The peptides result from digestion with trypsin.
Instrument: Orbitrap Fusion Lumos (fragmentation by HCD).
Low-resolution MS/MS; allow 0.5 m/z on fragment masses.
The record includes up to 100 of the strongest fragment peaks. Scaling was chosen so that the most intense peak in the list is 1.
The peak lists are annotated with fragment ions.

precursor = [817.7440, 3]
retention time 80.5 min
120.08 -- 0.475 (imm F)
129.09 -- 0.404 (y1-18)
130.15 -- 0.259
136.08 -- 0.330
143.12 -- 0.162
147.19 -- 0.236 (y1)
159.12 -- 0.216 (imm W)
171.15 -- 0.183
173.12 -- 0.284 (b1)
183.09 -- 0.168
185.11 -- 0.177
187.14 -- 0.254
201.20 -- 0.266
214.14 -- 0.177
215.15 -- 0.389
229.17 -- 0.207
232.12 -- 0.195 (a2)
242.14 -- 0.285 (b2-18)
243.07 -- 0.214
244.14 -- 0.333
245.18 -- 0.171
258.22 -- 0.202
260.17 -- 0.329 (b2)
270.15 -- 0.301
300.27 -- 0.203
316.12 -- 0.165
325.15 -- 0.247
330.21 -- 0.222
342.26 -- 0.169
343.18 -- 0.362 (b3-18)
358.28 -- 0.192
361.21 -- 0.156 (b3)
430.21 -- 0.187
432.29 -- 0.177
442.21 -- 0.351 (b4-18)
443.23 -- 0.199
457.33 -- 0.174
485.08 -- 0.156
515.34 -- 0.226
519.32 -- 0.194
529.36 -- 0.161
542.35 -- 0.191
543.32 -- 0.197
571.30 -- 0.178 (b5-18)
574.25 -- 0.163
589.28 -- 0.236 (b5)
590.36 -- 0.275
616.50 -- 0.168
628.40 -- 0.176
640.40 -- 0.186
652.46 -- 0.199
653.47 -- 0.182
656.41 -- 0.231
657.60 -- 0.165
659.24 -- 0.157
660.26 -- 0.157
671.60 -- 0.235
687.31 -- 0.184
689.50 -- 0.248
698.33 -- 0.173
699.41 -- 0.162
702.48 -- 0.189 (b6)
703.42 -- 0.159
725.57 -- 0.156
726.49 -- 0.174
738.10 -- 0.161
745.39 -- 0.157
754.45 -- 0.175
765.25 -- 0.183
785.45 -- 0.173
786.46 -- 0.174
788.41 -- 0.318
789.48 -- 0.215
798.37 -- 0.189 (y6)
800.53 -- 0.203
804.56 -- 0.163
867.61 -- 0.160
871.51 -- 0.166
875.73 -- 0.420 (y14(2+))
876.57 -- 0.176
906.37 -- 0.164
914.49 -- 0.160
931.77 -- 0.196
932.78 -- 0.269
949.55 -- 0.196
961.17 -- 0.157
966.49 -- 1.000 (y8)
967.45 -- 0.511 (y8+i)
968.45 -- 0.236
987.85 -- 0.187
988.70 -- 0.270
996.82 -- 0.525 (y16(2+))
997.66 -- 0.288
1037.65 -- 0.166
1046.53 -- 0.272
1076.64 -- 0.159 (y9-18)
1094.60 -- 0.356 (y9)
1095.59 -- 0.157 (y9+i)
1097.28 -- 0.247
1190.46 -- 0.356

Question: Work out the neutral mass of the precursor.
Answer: In daltons, 2450.210, from (m/z − 1.00728) × 3.

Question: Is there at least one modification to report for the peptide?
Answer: Yes, the peptide bears carbamidomethylation on the N-terminus.

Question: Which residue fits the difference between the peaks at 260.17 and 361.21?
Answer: Difference 101.04, in line with threonine (T) (residue mass 101.05).

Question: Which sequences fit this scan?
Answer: [+57.0215]-DSTVEILWENIKPAFENNFK [good, 90%]

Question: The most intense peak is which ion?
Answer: The ion at m/z 966.49 is y8, corresponding to the last 8 residues (PAFENNFK), charge 1+.

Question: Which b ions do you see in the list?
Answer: b1, b2, b3, b5 and b6.